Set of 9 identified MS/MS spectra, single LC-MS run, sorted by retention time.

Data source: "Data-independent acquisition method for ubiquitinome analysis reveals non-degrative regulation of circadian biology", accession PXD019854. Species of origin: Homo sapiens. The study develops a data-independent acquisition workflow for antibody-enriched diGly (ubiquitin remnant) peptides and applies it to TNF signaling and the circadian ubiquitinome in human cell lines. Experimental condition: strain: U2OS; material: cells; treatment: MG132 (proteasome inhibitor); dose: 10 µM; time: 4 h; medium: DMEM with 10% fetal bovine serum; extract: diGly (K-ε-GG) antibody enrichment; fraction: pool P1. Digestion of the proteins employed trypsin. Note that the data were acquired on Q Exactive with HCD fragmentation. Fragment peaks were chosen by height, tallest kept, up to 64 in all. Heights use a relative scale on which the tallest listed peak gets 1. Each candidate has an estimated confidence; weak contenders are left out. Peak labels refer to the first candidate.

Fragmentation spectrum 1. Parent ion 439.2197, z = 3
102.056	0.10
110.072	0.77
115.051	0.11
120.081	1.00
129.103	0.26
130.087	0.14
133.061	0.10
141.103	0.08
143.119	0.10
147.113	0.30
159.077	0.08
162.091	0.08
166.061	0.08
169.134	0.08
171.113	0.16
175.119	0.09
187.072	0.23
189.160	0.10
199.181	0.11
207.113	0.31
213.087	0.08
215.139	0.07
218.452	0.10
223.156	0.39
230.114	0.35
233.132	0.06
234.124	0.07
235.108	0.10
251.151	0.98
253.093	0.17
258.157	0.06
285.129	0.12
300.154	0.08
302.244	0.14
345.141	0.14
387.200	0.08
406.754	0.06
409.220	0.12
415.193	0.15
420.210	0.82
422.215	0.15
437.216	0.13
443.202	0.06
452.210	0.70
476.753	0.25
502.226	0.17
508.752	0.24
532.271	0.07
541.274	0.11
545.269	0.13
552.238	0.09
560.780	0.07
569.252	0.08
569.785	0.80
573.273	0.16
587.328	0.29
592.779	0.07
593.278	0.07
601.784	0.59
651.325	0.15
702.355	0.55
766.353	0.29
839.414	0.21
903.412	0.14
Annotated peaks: 175.119 = y(1) +R; 651.325 = y(4) +SK(+114.04)M(+15.99); 766.353 = y(5) +D; 903.412 = y(6) +H; 452.210 = y(6)^2; 508.752 = y(7)^2 +I; 573.273 = y(8)^2 +E; 601.784 = y(9)^2 +G; 171.113 = b(2) +LG; 300.154 = b(3) +E; 258.157 = y(2)-CH4SO; 587.328 = y(4)-CH4SO; 702.355 = y(5)-CH4SO; 839.414 = y(6)-CH4SO; 420.210 = y(6)-CH4SO^2; 443.202 = y(6)-H2O^2; 476.753 = y(7)-CH4SO^2; 541.274 = y(8)-CH4SO^2; 569.785 = y(9)-CH4SO^2; 592.779 = y(9)-H2O^2; 143.119 = a(2); 437.216 = int. GEIH; 102.056 = immonium E; 110.072 = immonium H; 593.278 = y(9)-H2O^2+i
What it could be: {"LGEIHDSK(+114.04)M(+15.99)R": "almost certain, 99%"}
Calculated mass: 1314.6350 Da | Precursor error: +1.7 ppm | Share of listed intensity explained: 50% | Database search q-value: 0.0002 | Taxon: Homo sapiens | Precursor neutral mass: 1314.637 Da

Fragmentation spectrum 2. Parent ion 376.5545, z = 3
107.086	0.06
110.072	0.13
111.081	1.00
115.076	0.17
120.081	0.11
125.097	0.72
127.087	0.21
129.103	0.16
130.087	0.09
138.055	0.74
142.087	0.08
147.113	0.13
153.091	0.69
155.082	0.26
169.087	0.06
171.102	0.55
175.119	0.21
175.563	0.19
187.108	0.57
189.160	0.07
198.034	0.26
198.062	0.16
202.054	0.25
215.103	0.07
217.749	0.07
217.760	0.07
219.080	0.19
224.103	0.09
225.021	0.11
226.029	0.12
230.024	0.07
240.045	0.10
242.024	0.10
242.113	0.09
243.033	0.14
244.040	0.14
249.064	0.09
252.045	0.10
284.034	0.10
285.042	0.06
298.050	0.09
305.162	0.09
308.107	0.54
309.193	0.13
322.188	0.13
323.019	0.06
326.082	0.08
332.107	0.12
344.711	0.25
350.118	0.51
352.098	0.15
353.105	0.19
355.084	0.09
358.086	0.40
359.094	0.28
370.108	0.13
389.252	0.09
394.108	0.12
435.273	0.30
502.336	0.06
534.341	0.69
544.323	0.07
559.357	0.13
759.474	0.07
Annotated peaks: 147.113 = y(1) +K; 389.252 = y(2) +K(+114.04); 502.336 = y(3) +L; 559.357 = y(4) +G; 759.474 = y(6) +SL; 215.103 = b(2) +DV; 129.103 = y(1)-H2O; 130.087 = y(1)-NH3; 187.108 = a(2)
What it could be: {"DVGPSLGLK(+114.04)K": "highly likely, 90%"}
Calculated mass: 1126.6346 Da | Precursor error: +6.2 ppm | Share of listed intensity explained: 10% | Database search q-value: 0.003 | Taxon: Homo sapiens | Precursor neutral mass: 1126.642 Da

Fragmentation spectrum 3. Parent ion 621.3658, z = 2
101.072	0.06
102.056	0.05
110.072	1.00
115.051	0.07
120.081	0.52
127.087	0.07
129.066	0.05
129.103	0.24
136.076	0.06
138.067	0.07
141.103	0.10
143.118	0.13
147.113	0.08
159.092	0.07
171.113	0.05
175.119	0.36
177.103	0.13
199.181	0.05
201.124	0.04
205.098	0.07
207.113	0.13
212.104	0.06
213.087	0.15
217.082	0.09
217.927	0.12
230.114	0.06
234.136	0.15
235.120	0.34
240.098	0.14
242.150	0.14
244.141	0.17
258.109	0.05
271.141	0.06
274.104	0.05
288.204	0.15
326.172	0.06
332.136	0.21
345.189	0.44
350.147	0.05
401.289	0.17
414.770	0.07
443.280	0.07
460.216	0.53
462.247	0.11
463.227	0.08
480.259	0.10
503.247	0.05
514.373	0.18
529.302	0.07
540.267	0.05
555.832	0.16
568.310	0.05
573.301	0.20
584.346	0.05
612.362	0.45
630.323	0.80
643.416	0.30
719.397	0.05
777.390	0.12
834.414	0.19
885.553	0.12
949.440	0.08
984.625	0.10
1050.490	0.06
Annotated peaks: 175.119 = y(1) +R; 288.204 = y(2) +L; 401.289 = y(3) +L; 514.373 = y(4) +I; 643.416 = y(5) +E; 885.553 = y(6) +K(+114.04); 443.280 = y(6)^2; 984.625 = y(7) +V; 258.109 = b(2) +QE; 240.098 = b(2)-H2O; 101.072 = a(1); 230.114 = a(2); 612.362 = parent-H2O^2; 584.346 = int. VK(+114.04)EI; 102.056 = immonium E
What it could be: {"QEVK(+114.04)EILLR": "almost certain, 99%"}
Calculated mass: 1240.7139 Da | Precursor error: +2.5 ppm | Share of listed intensity explained: 23% | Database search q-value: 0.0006 | Taxon: Homo sapiens | Precursor neutral mass: 1240.717 Da

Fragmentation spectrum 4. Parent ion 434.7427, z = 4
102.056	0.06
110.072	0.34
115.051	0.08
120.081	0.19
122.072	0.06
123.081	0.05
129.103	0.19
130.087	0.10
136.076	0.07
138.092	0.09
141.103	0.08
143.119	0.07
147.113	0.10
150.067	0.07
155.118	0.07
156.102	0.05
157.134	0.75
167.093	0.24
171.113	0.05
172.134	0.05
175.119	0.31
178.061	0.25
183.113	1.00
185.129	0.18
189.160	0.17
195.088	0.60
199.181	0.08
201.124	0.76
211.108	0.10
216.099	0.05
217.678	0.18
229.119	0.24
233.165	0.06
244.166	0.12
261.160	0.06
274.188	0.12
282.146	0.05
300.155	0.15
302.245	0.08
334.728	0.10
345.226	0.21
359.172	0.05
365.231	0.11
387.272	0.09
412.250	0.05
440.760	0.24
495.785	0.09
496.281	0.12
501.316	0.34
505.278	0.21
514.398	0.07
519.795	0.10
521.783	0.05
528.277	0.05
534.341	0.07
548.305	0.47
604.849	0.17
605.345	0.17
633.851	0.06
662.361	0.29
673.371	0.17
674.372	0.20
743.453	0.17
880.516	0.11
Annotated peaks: 175.119 = y(1) +R; 274.188 = y(2) +V; 345.226 = y(3) +A; 501.316 = y(5) +GV; 743.453 = y(6) +K(+114.04); 880.516 = y(7) +H; 440.760 = y(7)^2; 548.305 = y(9)^2 +SQ; 604.849 = y(10)^2 +L; 662.361 = y(11)^2 +D; 229.119 = b(2) +EV; 300.155 = b(3) +A; 496.281 = y(8)-NH3^2; 211.108 = b(2)-H2O; 282.146 = b(3)-H2O; 102.056 = a(1); 201.124 = a(2); 110.072 = immonium H; 605.345 = y(10)^2+i
What it could be: {"EVALDLSQHK(+114.04)GVAVR": "almost certain, 99%"}
Calculated mass: 1734.9377 Da | Precursor error: +2.3 ppm | Share of listed intensity explained: 40% | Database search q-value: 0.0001 | Taxon: Homo sapiens | Precursor neutral mass: 1734.942 Da

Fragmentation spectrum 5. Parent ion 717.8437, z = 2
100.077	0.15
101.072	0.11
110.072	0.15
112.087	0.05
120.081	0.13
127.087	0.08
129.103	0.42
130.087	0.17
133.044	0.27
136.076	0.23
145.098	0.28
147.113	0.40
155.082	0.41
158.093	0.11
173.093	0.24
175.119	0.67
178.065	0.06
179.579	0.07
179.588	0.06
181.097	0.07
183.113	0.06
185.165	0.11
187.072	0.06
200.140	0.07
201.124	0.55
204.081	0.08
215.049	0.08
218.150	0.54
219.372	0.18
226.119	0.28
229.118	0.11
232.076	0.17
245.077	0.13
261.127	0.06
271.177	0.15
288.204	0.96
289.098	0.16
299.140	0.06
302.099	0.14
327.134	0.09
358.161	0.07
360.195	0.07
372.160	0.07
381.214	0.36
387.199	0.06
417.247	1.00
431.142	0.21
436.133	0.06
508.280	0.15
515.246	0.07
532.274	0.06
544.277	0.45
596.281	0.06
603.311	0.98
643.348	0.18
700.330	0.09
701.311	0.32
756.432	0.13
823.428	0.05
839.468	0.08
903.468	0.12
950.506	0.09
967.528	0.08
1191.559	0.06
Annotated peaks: 147.113 = y(1) +K; 218.150 = y(2) +A; 381.214 = y(3) +Y; 544.277 = y(4) +Y; 643.348 = y(5) +V; 756.432 = y(6) +L; 903.468 = y(7) +M(+15.99); 1191.559 = y(9) +C(+57.02)Q; 596.281 = y(9)^2; 173.093 = b(2) +AT; 129.103 = y(1)-H2O; 130.087 = y(1)-NH3; 200.140 = y(2)-H2O; 201.124 = y(2)-NH3; 839.468 = y(7)-CH4SO; 967.528 = y(8)-CH4SO; 155.082 = b(2)-H2O; 226.119 = b(3)-H2O; 145.098 = a(2); 360.195 = int. M(+15.99)LV; 436.133 = int. C(+57.02)QM(+15.99); 101.072 = immonium Q; 133.044 = immonium C(cam); 136.076 = immonium Y
What it could be: {"ATAC(+57.02)QM(+15.99)LVYYAK": "almost certain, 99%"}
Calculated mass: 1433.6683 Da | Precursor error: +3.2 ppm | Share of listed intensity explained: 43% | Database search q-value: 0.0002 | Taxon: Homo sapiens | Precursor neutral mass: 1433.673 Da

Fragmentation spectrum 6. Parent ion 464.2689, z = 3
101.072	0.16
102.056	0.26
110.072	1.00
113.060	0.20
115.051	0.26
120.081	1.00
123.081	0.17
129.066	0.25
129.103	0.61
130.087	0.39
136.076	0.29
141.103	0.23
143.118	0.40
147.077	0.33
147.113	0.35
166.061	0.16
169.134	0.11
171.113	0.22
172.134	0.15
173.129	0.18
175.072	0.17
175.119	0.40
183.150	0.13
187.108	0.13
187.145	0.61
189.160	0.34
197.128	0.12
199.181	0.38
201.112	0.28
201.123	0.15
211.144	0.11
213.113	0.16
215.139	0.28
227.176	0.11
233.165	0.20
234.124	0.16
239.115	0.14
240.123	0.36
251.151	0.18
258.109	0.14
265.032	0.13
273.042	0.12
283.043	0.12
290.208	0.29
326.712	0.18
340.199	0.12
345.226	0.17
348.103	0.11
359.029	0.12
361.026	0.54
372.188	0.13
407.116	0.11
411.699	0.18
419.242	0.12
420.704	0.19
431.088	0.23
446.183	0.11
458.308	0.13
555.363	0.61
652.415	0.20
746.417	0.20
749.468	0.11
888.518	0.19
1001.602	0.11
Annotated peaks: 175.119 = y(1) +R; 345.226 = y(3) +IG; 458.308 = y(4) +I; 555.363 = y(5) +P; 652.415 = y(6) +P; 326.712 = y(6)^2; 749.468 = y(7) +P; 115.051 = b(2) +GG
What it could be: {"GGDGIK(+114.04)PPPIIGR": "highly likely, 90%"}
Calculated mass: 1389.7728 Da | Precursor error: +8.6 ppm | Share of listed intensity explained: 13% | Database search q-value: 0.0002 | Taxon: Homo sapiens | Precursor neutral mass: 1389.785 Da

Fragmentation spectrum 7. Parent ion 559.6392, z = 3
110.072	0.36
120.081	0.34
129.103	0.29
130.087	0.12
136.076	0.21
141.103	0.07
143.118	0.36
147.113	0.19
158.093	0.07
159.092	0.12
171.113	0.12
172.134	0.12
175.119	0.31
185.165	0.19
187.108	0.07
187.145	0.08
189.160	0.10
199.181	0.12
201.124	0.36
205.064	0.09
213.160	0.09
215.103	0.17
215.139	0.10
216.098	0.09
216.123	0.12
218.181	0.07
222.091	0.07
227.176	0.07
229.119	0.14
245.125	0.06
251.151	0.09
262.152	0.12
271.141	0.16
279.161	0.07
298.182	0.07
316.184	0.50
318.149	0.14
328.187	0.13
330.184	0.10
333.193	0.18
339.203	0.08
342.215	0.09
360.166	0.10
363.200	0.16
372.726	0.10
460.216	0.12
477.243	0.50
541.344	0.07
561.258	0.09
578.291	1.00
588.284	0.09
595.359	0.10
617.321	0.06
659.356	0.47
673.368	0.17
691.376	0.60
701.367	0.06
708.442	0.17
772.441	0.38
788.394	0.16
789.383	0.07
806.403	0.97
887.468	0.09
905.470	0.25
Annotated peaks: 175.119 = y(1) +R; 262.152 = y(2) +S; 363.200 = y(3) +T; 477.243 = y(4) +N; 578.291 = y(5) +T; 691.376 = y(6) +L; 806.403 = y(7) +D; 905.470 = y(8) +V; 342.215 = b(2) +VK(+114.04); 659.356 = b(5) +M(+15.99)GL; 330.184 = b(5)^2; 772.441 = b(6) +L; 158.093 = y(1)-NH3; 460.216 = y(4)-NH3; 561.258 = y(5)-NH3; 673.368 = y(6)-H2O; 788.394 = y(7)-H2O; 789.383 = y(7)-NH3; 887.468 = y(8)-H2O; 595.359 = b(5)-CH4SO; 708.442 = b(6)-CH4SO; 143.118 = int. GL-CO; 171.113 = int. GL; 185.165 = int. LV-CO; 187.108 = int. VD-CO; 187.145 = int. LT-CO; 199.181 = int. LL-CO; 201.124 = int. DL-CO; 205.064 = int. M(+15.99)G; 213.160 = int. LV; 215.103 = int. VD; 215.139 = int. LT; 216.098 = int. TN; 227.176 = int. LL; 229.119 = int. DL; 318.149 = int. M(+15.99)GL; 328.187 = int. LVD
What it could be: {"VK(+114.04)M(+15.99)GLLVDLTNTSR": "almost certain, 99%"}
Calculated mass: 1675.8927 Da | Precursor error: +1.8 ppm | Share of listed intensity explained: 68% | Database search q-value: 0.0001 | Taxon: Homo sapiens | Precursor neutral mass: 1675.896 Da

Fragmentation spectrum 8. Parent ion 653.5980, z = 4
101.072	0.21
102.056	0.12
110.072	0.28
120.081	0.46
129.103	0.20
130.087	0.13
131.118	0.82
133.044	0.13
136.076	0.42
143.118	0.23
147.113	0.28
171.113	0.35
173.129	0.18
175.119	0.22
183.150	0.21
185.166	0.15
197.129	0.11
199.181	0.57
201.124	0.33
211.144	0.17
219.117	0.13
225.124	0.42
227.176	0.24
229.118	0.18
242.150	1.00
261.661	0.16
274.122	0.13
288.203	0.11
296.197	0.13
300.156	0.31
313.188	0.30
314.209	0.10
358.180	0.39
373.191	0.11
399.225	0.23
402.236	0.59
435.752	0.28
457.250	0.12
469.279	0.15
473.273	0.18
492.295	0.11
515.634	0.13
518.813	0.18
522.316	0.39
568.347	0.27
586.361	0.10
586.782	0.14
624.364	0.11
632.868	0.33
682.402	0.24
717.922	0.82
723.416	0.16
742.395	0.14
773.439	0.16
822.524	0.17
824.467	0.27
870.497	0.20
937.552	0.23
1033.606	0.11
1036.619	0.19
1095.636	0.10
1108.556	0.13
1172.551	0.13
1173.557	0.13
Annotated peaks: 175.119 = y(1) +R; 288.203 = y(2) +I; 522.316 = y(4) +PH; 261.661 = y(4)^2; 742.395 = y(6) +GY; 1172.551 = y(10); 586.782 = y(10)^2; 870.497 = b(8); 435.752 = b(8)^2; 492.295 = b(9)^2 +L; 1108.556 = y(10)-CH4SO; 101.072 = immonium Q; 110.072 = immonium H; 136.076 = immonium Y; 1173.557 = y(10)+i
What it could be: {"LHHLQLGALPLM(+15.99)VPDM(+15.99)AGYPHIR": "highly likely, 90%"}
Calculated mass: 2610.3563 Da | Precursor error: +2.5 ppm | Share of listed intensity explained: 19% | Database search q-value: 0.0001 | Taxon: Homo sapiens | Precursor neutral mass: 2610.363 Da

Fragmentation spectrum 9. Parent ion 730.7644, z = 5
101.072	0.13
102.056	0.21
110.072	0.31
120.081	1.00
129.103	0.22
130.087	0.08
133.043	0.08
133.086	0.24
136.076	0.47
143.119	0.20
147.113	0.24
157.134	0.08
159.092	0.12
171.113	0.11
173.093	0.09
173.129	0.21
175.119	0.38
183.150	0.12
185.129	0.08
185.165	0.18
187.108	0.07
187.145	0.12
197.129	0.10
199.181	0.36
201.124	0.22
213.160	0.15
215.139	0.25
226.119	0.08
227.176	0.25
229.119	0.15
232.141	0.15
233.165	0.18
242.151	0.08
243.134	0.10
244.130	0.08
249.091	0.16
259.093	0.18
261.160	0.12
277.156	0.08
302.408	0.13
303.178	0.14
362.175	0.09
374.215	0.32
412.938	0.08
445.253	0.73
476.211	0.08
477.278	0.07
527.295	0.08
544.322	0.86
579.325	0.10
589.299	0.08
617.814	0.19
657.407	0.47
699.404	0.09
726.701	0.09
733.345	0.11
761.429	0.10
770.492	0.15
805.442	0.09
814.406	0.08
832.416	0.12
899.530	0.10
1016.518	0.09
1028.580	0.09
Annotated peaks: 175.119 = y(1) +R; 303.178 = y(2) +Q; 374.215 = y(3) +A; 445.253 = y(4) +A; 544.322 = y(5) +V; 657.407 = y(6) +L; 770.492 = y(7) +L; 899.530 = y(8) +E; 1028.580 = y(9) +E; 249.091 = b(2) +M(+15.99)T; 362.175 = b(3) +L; 733.345 = b(6) +EEL; 832.416 = b(7) +V; 527.295 = y(5)-NH3; 814.406 = b(7)-H2O; 226.119 = int. TAA-H2O; 242.151 = int. AAV; 244.130 = int. TAA; 101.072 = immonium Q; 102.056 = immonium E; 133.043 = immonium C(cam)
What it could be: {"M(+15.99)TLEELVAC(+57.02)DNAAQK(+114.04)M(+15.99)QTVTAAVEELLVAAQR": "highly likely, 90%"}
Calculated mass: 3648.7797 Da | Precursor error: +1.6 ppm | Share of listed intensity explained: 38% | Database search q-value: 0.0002 | Taxon: Homo sapiens | Precursor neutral mass: 3648.786 Da